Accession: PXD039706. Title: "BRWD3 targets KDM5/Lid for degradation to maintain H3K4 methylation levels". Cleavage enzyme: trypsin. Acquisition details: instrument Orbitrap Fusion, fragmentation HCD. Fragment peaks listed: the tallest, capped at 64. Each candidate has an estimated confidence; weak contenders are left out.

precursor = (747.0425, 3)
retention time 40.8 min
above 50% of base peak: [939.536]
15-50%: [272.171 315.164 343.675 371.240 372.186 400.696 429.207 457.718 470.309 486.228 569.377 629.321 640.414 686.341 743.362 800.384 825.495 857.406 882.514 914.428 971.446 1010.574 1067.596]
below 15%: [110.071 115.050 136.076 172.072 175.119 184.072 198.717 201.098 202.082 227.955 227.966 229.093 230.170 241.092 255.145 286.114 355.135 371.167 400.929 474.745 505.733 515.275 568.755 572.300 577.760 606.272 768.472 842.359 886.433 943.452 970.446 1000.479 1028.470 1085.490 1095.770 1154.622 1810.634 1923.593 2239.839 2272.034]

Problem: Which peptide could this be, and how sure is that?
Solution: (tmt)-GGGGGGGGGGGGGGGSGAGGGGAAVVVPR
Probability correct: 99%

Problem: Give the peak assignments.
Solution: 115.050 GG internal; 172.072 GGG internal; 175.119 y1; 184.072 GGS-H2O internal; 202.082 GGS internal; 229.093 GGGG internal; 230.170 whole tag; 255.145 y2-NH3; 272.171 y2; 371.240 y3; 470.309 y4; 515.275 b5; 569.377 y5; 572.300 b6; 629.321 b7; 640.414 y6; 686.341 b8; 743.362 b9; 768.472 y8; 800.384 b10; 825.495 y9; 857.406 b11; 882.514 y10; 886.433 a12; 914.428 b12; 939.536 y11; 943.452 a13; 971.446 b13; 1000.479 a14; 1010.574 y12; 1028.470 b14; 1067.596 y13; 1085.490 b15; 1154.622 y14